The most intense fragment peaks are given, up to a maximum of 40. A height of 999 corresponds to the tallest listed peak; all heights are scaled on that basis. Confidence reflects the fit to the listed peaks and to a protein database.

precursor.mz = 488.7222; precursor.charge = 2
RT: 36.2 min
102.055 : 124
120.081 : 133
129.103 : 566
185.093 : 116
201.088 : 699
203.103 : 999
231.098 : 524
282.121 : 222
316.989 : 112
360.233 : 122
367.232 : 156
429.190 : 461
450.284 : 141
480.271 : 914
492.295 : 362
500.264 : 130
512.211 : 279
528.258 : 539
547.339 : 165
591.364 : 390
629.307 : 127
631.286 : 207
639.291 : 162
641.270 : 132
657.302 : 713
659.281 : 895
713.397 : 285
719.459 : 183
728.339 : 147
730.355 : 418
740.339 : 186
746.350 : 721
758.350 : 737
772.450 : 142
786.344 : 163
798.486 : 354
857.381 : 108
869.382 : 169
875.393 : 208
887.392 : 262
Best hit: TEGSHFVEA
Probability: 99%
Modifications: none; Precursor error: +0.1 ppm; Cleavages seen: 6 of 8; Source protein: Mitofusin-1 (MFN1, Q8IWA4); Position in protein: 30-38; Organism: Homo sapiens; Precursor neutral mass: 975.430 Da
Assigned peaks:
ion	m/z
a2	203.103
b6	659.281
b7	758.350
y7	746.350
y2-H2O	201.088
b2	231.098
internal GSHF	429.190
a7	730.355
b5	512.211
b8	887.392
internal GSH	282.121
y8	875.393
a6	631.286
b7-H2O	740.339
b8-H2O	869.382
y7-H2O	728.339
F immonium	120.081
b6-H2O	641.270
E immonium	102.055
y8-H2O	857.381

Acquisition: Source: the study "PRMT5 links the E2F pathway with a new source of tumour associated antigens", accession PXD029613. Sample organism: Homo sapiens. Sample details: strain: HCT116; material: colon cancer cells. Note that the peptides were measured with no protease digestion. The instrument used was Orbitrap Fusion Lumos.